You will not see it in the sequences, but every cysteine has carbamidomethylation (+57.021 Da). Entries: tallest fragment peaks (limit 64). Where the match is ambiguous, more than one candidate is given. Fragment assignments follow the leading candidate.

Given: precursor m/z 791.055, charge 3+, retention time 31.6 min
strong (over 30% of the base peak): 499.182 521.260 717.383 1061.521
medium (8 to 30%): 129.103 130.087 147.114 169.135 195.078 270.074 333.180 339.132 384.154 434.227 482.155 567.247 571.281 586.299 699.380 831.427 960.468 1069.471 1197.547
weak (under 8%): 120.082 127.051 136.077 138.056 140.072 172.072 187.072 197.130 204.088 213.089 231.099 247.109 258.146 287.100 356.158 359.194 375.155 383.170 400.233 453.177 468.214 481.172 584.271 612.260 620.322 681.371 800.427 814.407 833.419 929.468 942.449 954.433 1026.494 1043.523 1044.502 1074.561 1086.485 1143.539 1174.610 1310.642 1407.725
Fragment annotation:
129.103 y1-H2O+
130.087 y1-NH3+
147.114 y1+
169.135 internal-PV-CO
172.072 internal-GN
187.072 internal-GE
195.078 b2-H2O+
197.130 internal-PV
213.089 b2+
231.099 internal-TE
258.146 y2-H2O+
287.100 internal-GND
333.180 y3+
356.158 a4+
359.194 y7++
375.155 internal-STGE
384.154 b4+
400.233 internal-RDK
434.227 y4+
481.172 b5-H2O+
482.155 b5-NH3+
499.182 b5+
521.260 y5+
584.271 a6+
612.260 b6+
717.383 y7+
814.407 y8-NH3+
831.427 y8+
954.433 b9+
960.468 y9+
1061.521 y10+
1069.471 b10+
1174.610 y11+
1197.547 b11+
1310.642 b12+
First choice: (-17.03)-QTGNDIGERDKITENPVSTGEK
Confidence: 0.99
Mods: cyclisation to pyroglutamate on the N-terminus; Elemental formula: C97H159N29O40; Calculated mass: 2370.1299 Da; Backbone bonds with an ion: 15 of 21; Protein: ICOS ligand (ICOSLG, O75144); Organism: Homo sapiens

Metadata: The analysed material came from Homo sapiens. Ion dissociation was performed by HCD.